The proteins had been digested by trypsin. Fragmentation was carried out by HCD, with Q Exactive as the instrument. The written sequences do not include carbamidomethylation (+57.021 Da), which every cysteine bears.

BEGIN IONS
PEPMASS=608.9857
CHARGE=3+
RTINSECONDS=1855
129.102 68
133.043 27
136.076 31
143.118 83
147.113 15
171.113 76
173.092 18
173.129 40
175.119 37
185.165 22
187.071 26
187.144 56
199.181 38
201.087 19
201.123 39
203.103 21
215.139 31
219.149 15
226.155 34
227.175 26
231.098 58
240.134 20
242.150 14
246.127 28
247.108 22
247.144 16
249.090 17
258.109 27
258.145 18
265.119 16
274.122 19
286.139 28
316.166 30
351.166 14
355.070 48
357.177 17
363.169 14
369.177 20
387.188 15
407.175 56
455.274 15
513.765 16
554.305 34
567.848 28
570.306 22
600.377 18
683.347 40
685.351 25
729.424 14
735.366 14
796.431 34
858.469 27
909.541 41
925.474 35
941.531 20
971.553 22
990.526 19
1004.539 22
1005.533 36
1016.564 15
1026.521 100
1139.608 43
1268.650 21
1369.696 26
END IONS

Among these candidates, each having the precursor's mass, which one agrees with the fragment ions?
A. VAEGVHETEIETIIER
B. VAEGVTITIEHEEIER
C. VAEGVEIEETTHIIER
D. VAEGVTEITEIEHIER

D, VAEGVTEITEIEHIER.

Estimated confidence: confident
Peak labels: y8 (1026.521), a2 (143.118), b2 (171.113), y9 (1139.608), y5 (683.347), y1 (175.119), y7 (925.474), y4 (554.305), y6 (796.431), internal-EGV (286.139), internal-AEG (258.109), y11 (1369.696), y11++ (685.351), y9++ (570.306), y10 (1268.650), internal-GVT-H2O (240.134), internal-GVT (258.145), b4 (357.177), y8++ (513.765), internal-EGVT (387.188)